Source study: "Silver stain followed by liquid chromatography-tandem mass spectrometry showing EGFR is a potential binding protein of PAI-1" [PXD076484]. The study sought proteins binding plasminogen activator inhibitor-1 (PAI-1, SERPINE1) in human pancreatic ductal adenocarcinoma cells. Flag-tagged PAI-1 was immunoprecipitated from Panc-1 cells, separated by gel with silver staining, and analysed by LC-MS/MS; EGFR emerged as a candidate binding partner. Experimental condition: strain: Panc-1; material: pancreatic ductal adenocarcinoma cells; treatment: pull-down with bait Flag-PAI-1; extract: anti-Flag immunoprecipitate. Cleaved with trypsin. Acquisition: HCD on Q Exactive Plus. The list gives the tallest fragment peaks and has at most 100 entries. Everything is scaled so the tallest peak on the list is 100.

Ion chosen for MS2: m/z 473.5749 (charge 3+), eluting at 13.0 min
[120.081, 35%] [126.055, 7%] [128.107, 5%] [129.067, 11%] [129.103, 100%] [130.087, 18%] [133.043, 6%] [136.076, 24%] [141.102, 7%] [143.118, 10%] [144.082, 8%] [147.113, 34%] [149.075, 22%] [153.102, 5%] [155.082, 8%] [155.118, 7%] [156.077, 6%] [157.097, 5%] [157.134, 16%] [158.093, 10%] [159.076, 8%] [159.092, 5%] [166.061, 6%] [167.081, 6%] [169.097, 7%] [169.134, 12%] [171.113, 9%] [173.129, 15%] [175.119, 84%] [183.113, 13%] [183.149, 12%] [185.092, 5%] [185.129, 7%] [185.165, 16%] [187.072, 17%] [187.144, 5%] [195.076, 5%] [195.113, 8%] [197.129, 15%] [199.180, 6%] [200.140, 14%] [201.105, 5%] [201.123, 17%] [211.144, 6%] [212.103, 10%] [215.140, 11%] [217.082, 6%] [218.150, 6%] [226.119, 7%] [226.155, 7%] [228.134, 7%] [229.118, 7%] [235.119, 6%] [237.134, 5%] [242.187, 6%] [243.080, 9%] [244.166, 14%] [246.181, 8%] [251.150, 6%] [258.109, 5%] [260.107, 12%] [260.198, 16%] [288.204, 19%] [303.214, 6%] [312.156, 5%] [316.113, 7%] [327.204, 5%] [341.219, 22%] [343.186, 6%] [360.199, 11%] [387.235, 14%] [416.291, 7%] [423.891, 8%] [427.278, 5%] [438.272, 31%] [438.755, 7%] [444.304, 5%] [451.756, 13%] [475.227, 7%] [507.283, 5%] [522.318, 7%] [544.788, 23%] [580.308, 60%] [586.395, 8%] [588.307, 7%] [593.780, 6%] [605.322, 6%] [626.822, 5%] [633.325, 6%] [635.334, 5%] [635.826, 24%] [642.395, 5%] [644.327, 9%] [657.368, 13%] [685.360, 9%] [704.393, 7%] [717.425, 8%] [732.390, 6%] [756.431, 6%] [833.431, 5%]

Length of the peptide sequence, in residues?
12 amino acid residues.

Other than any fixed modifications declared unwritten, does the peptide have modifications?
Modifications to report: none.

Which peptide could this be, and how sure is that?
#1 MQAGEEVTELRR, firm

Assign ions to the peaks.
158.093 → y1-NH3
175.119 → y1
243.080 → b2-NH3
258.109 → int(AGE)
260.107 → b2
316.113 → int(GEE)
387.235 → y6^2+
427.278 → y3-NH3
444.304 → y3
451.756 → y7^2+
544.788 → y9^2+
580.308 → y10^2+
635.334 → y11-H2O^2+
635.826 → y11-NH3^2+
657.368 → y5-NH3
756.431 → y6-NH3

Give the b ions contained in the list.
b2.

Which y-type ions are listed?
y1, y3, y6, y7, y9 and y10.